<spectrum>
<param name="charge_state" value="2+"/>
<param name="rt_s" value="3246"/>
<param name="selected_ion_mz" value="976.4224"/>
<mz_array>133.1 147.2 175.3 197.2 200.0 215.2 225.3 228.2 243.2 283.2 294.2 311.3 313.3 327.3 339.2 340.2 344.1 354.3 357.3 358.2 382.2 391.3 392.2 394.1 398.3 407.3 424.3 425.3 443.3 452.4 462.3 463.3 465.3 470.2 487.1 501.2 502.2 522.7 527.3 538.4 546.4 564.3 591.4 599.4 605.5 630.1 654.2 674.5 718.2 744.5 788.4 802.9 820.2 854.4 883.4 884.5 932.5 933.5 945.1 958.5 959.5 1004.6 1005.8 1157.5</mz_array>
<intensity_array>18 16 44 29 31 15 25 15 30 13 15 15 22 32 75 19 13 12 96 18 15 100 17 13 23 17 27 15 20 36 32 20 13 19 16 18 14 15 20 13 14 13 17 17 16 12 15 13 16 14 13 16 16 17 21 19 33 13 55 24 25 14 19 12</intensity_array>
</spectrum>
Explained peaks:
147.2 y1
215.2 a2
225.3 b2-H2O
243.2 b2
294.2 y2
339.2 b3-H2O
357.3 b3
358.2 b3+i
391.3 y3
392.2 y3+i
452.4 b4-H2O
462.3 y4
591.4 y5
788.4 b7
1004.6 y10
Peptide call: ELNIC(+57.02)TGC(+57.02)GPGAMEAPM(+15.99)K (secure)
Molecular formula: C78H130N22O28S4
Theoretical neutral mass: 1950.8308 Da
Matched intensity: 35%
Backbone bonds with an ion: 9 of 17
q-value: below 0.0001
Measured neutral mass: 1950.830 Da
Order not shown by the fragments: E1-L2, I4-G7, G9-M13

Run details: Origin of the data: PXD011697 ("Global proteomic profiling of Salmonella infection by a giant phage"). Organism: Salmonella phage SPN3US. Experimental condition: material: cells; medium: M9CA medium with glucose. Proteolytic enzyme: trypsin. The experiment used Orbitrap Fusion Lumos as its mass spectrometer. MS2 resolution: low (0.5 m/z tolerance).